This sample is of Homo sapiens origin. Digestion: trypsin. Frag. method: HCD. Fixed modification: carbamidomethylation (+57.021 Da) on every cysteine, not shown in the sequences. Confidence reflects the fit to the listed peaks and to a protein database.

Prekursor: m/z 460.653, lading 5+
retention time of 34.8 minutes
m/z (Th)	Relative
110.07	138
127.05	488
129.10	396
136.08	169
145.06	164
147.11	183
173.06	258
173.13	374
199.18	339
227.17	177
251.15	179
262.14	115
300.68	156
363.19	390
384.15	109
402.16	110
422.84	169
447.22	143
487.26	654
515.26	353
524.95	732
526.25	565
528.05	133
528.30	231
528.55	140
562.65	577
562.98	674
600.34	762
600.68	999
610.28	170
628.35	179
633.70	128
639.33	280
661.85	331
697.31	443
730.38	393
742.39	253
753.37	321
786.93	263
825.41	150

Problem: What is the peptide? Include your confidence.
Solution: GDQTVLILHAKVAQKSYGNEK (prob. 0.99)

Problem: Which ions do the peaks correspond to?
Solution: 110.07 H immonium, 129.10 y1-H2O, 136.08 Y immonium, 145.06 a2, 147.11 y1, 173.06 b2, 199.18 int LI-CO, 227.17 int LI, 251.15 int LH, 384.15 b4-H2O, 402.16 b4, 447.22 y4, 487.26 y13+++, 524.95 y14+++, 562.65 y15+++, 562.98 y15+++ M+1, 600.34 y16+++, 600.68 y16+++ M+1, 610.28 y5, 661.85 y12++, 697.31 y6, 730.38 y13++, 786.93 y14++, 825.41 y7

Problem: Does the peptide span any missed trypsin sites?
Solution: 2 skipped, after K11 and K15.